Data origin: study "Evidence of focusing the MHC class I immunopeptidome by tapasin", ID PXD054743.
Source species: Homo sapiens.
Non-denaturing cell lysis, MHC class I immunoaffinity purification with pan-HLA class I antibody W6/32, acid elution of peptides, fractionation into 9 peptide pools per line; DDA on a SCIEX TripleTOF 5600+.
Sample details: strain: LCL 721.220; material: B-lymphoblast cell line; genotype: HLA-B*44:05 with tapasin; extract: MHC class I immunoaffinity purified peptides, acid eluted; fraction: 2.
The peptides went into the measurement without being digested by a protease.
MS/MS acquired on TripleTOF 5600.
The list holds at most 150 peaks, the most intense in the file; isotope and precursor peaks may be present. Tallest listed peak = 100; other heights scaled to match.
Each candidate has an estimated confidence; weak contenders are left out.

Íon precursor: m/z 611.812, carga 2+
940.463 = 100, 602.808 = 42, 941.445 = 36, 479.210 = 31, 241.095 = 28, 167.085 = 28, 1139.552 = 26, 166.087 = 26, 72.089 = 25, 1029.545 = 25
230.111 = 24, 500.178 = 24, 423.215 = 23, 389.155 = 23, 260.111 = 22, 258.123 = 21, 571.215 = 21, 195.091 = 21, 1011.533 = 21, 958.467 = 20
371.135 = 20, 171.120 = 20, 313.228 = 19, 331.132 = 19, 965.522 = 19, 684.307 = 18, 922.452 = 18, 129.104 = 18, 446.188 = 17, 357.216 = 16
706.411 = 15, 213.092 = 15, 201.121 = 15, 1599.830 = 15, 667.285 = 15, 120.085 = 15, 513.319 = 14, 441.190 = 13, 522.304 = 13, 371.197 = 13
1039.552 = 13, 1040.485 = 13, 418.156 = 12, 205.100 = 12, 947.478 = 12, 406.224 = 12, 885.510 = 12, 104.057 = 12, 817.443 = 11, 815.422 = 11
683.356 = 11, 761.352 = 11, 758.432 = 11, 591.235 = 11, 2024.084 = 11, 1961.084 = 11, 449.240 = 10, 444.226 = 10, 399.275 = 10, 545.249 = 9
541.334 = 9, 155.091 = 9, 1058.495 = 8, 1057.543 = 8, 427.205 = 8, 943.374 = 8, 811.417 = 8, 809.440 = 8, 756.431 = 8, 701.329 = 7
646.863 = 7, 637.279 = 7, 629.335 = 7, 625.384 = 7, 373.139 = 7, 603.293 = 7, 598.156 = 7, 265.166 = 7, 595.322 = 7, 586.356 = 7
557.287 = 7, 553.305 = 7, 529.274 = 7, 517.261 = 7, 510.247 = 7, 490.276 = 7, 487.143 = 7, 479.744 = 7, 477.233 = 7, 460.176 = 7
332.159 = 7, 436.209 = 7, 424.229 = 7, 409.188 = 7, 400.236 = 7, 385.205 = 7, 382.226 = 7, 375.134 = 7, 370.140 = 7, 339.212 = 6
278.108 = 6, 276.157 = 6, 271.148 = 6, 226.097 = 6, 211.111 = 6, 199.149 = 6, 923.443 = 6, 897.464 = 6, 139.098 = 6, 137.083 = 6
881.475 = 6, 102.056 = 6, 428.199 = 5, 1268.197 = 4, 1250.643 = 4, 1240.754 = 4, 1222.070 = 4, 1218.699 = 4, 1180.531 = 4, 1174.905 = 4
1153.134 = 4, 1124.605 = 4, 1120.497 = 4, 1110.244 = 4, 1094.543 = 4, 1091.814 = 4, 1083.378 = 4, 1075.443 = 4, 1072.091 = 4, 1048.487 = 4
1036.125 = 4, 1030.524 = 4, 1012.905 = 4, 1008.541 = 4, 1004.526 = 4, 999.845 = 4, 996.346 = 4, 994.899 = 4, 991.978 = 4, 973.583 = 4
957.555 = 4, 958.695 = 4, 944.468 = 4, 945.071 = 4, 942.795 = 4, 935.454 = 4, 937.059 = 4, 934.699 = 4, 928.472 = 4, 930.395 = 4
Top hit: QEMQALKEVF (confidence 99%)
Explained intensity: 32%
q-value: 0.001
Ion assignments:
ion	m/z
b8-H2O	940.463
precursor-H2O²⁺	602.808
b8-NH3	941.445
y1	166.087
a9	1029.545
a2	230.111
b4-NH3	500.178
b3	389.155
b5-NH3	571.215
b8	958.467
b3-H2O	371.135
int(ALK)	313.228
y8	965.522
b6-NH3	684.307
int(KEV)	357.216
y6	706.411
y4	522.304
y7-NH3	817.443
b9	1057.543
b7-H2O	811.417
b6	701.329
precursor-NH3²⁺	603.293
b9²⁺	529.274
b8²⁺	479.744
Imm-E	102.056
y9	1094.543